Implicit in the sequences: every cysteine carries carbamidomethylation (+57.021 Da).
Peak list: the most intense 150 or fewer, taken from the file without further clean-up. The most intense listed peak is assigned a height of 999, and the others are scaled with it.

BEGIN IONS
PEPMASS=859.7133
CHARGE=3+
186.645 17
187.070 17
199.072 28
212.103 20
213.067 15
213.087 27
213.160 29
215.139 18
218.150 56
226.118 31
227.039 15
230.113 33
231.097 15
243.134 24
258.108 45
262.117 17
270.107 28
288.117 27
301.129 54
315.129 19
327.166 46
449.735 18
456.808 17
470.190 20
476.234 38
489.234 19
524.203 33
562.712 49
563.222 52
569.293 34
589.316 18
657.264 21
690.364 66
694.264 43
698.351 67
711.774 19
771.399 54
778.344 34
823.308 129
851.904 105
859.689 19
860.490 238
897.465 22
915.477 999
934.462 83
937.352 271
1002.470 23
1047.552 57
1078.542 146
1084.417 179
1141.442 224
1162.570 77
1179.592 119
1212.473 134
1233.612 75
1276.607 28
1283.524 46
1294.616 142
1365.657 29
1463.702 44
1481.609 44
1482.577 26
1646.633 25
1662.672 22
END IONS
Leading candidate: HYFDMENFGAADTYPQTLEEAK
ID confidence: 0.99
Modified residues: none
Molecular formula: C115H161N27O39S
Theoretical neutral mass: 2576.1166 Da
Matched intensity: 75%
Cleavages seen: 16 of 21
Protein: S1/P1 Nuclease (SAMN05444388_110104, A0A1M5SRC4)
Residues: 74-95
Species: Flavobacterium johnsoniae
Observed mass: 2576.118 Da
Labelled peaks:
int AD	187.070
int QT-H2O	212.103
int TL	215.139
y2	218.150
int PQ	226.118
int QT	230.113
int LE	243.134
int AAD	258.108
int NF	262.117
int ADT-H2O	270.107
int ADT	288.117
b2	301.129
int GAAD	315.129
int PQT	327.166
y8-NH3^2	449.735
y4	476.234
b9-NH3^2	562.712
b4	563.222
int PQTLE	569.293
y5	589.316
y6	690.364
b5	694.264
b6	823.308
y8-H2O	897.465
y8	915.477
b7	937.352
y9	1078.542
b8	1084.417
b9	1141.442
y10-NH3	1162.570
y10	1179.592
b10	1212.473
y11-H2O	1276.607
b11	1283.524
y11	1294.616
y12	1365.657
b13-NH3	1482.577
b14	1662.672

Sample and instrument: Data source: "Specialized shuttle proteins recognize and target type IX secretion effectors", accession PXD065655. Material from Flavobacterium johnsoniae was analysed. Experimental condition: strain: CJ1827 (streptomycin-resistant derivative of ATCC 17061); material: cell lysate; medium: Casitone Yeast Extract (CYE); extract: anti-GFP co-immunoprecipitation after DSSO cross-linking. The protease used was trypsin. Which instrument? Q Exactive Plus. Note that fragments of known charge are reported as if singly charged.